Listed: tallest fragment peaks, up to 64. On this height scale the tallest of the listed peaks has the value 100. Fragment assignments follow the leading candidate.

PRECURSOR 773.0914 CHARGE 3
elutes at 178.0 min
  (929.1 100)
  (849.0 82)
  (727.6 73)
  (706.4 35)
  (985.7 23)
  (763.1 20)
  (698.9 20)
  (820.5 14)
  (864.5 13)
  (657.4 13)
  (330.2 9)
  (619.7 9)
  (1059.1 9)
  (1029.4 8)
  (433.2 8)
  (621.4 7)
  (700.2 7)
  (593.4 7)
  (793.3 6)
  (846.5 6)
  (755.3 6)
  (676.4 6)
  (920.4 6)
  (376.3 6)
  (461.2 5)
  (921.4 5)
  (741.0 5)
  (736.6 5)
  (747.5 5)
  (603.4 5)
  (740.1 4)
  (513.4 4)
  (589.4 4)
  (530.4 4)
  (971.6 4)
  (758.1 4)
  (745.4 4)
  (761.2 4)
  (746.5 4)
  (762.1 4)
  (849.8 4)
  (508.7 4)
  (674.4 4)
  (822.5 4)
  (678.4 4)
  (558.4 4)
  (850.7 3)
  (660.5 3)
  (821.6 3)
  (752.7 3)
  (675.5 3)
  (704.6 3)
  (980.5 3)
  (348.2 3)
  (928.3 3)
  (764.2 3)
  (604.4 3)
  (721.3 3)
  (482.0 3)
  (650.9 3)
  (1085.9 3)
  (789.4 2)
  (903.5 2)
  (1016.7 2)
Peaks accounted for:
929.1	y16^2
849.0	y15^2
727.6	y12^2
706.4	b15-18^2 or y18^3
985.7	y17^2
763.1	y13^2
698.9	y11^2
820.5	y14^2
864.5	b8
657.4	y17^3
330.2	b3-18
619.7	y16^3
1059.1	y18^2
621.4	b5
793.3	b7
676.4	y3
376.3	y1
461.2	b4
513.4	y2
678.4	b6
348.2	b3
789.4	y4
1016.7	y7
Top candidate: VTFLC[Carbamidomethyl]GDAGPLAVGAVIYHK[TMT6plex]
ID confidence: very strong, 99%
Chemical formula: C104[13C]4H170N25[15N]O28S
Theoretical neutral mass: 2316.2503 Da
Intensity explained: 73%
Source protein: LanC-like protein 2 (LANCL2, Q9NS86)
Protein's organism: Homo sapiens
Observed mass: 2316.252 Da
Order not fixed by the main ion series: V1-T2, P10-V13, G14-V16

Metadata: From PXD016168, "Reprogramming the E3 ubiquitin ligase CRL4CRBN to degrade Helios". Sample source (organism): Homo sapiens. Experimental condition: run type: fraction series; strain: Jurkat; material: cells; health: T-cell acute lymphoblastic leukemia cell line; time: 4 hours; tmt channels: vehicle (DMSO) x3, ALV1 1 µM, ALV2 1 µM; fraction: 8. Proteins were cut into peptides with trypsin. Fragmentation was carried out by CID, with Orbitrap Fusion Lumos as the instrument. Fragments were measured at unit resolution, so match them within 0.5 m/z.